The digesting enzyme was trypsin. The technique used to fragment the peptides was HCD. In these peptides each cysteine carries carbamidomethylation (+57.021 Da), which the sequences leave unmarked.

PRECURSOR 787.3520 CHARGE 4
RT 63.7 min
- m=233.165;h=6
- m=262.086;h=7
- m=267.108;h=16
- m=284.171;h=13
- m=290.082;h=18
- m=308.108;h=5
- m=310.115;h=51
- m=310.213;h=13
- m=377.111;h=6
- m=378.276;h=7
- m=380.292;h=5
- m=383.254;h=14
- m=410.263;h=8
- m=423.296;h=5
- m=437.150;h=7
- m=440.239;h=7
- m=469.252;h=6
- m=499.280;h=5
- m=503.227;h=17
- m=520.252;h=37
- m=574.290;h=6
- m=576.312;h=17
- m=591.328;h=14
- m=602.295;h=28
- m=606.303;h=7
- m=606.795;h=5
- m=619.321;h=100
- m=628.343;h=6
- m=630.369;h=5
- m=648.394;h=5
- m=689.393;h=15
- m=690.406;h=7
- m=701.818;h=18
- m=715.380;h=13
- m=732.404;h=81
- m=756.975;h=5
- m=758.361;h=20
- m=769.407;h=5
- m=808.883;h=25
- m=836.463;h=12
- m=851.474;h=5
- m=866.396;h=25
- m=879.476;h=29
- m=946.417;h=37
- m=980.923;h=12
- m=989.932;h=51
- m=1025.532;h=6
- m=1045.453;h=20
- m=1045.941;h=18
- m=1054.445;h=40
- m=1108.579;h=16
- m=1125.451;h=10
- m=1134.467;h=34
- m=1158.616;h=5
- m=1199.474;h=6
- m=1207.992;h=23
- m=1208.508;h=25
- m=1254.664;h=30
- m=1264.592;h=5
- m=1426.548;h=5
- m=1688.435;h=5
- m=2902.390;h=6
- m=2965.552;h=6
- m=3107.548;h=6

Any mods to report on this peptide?
Yes, this peptide carries carbamylation on the N-terminus.

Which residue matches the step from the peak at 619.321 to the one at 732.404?
Here the gap is 113.083, a match for leucine or isoleucine (L/I) with its residue mass of 113.084.

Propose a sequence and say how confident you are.
[+43.0058]-HEPLVLFCESCDTLTCRDCQLNAHK
Assignment confidence: confident, 99%
Could also be: nothing close

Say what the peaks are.
y2 +HK (284.171), y4 +NA (469.252), y11^2+ (701.818), y12^2+ +L (758.361), y13^2+ +T (808.883), y14^2+ +D (866.396), y15^2+ +C (946.417), y16^2+ +S (989.932), y17^2+ +E (1054.445), y18^2+ +C (1134.467), y19^2+ +F (1207.992), b2 +[+43.0058]-HE (310.115), b4 +PL (520.252), b5 +V (619.321), b6 +L (732.404), b7 +F (879.476), b7^2+ (440.239), y16-H2O^2+ (980.923), y17-H2O^2+ (1045.453), y17-NH3^2+ (1045.941), y18-H2O^2+ (1125.451), y19-NH3^2+ (1199.474), a5 (591.328), a7 (851.474), internal TC (262.086), internal CE (290.082), internal FC (308.108), internal PLV (310.213), internal CES (377.111), internal PLVL (423.296), internal FCE (437.150)

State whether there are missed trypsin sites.
Uncut after R17; total 1.

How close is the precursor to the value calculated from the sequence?
m/z (calc) = 787.3532; error = -1.6 ppm.

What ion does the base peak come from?
The ion b5 accounts for m/z 619.321: the first 5 residues (HEPLV), charge 1+.